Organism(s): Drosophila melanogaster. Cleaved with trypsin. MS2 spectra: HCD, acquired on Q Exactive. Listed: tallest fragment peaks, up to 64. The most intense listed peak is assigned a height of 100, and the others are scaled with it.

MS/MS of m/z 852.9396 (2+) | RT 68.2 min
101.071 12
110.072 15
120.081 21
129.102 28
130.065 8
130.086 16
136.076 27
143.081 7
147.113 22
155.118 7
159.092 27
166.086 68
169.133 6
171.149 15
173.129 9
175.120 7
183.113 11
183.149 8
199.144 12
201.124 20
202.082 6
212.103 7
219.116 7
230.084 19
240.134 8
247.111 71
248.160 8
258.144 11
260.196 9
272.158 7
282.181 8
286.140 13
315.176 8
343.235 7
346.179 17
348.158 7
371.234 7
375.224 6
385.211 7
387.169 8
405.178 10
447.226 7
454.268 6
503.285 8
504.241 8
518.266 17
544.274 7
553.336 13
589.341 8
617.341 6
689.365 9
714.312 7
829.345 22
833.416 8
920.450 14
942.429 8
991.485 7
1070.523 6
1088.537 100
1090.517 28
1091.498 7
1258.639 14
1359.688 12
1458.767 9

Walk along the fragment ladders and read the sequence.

Precursor record: m/z 852.9396 | charge 2+ | neutral mass 1703.865 Da.

The y ions, taken from the C-terminus, build up from water plus a proton (19.018):
y1 147.113: +128.095 = K
y2 260.196: +113.083 = L/I
y3 375.224: +115.028 = D
y4 503.285: +128.061 = Q
y5 689.365: +186.080 = W
y7 833.416: +144.051 = a gap (could be G + S, in either order)
y8 920.450: +87.034 = S
y9 991.485: +71.035 = A
y10 1088.537: +97.052 = P
y12 1258.639: +170.102 = a gap (could be A + V, or G + L/I, in either order)
y13 1359.688: +101.049 = T
y14 1458.767: +99.079 = V
Step from the last y ion to MH+: 246.10 = a gap (could be M(+15.99) + V, in either order)

b-ion ladder, read starting at the N-terminus, from a single proton (1.007):
b2 247.111: +246.104 = a gap (could be M(+15.99) + V, in either order)
b3 346.179: +99.068 = V
b4 447.226: +101.047 = T
b5 504.241: +57.015 = G
b6 617.341: +113.100 = L/I

Together the steps give <gap 246.104>VTGLPAS<gap 144.051>WQDLK, with each open stretch written as its mass. L = Leu or Ile.

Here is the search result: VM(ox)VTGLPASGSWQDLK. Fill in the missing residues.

246.104: VM(ox), 246.104 by calculation
144.051: GS, 144.053 by calculation
Its calculated mass is 1703.855 Da, and the precursor gives 1703.865.

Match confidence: 0.99
Peak identities: 1088.537 is y10, 247.111 is b2, 129.102 is y1-H2O, 159.092 is immonium W, 147.113 is y1, 201.124 is internal VT, 346.179 is b3, 130.086 is y1-NH3, 1258.639 is y12, 920.450 is y8, 553.336 is b6-CH4SO, 1359.688 is y13, 101.071 is immonium Q, 258.144 is internal VTG, 183.113 is b2-CH4SO, 405.178 is internal M(ox)VTG, 689.365 is y5, 173.129 is internal VT-CO, 260.196 is y2, 1458.767 is y14, 833.416 is y7, 504.241 is b5, 503.285 is y4, 282.181 is b3-CH4SO, 240.134 is internal VTG-H2O, 589.341 is a6, 272.158 is internal TGL, 219.116 is a2, 991.485 is y9, 348.158 is internal M(ox)VT, 447.226 is b4, 1070.523 is y10-H2O, 617.341 is b6, 375.224 is y3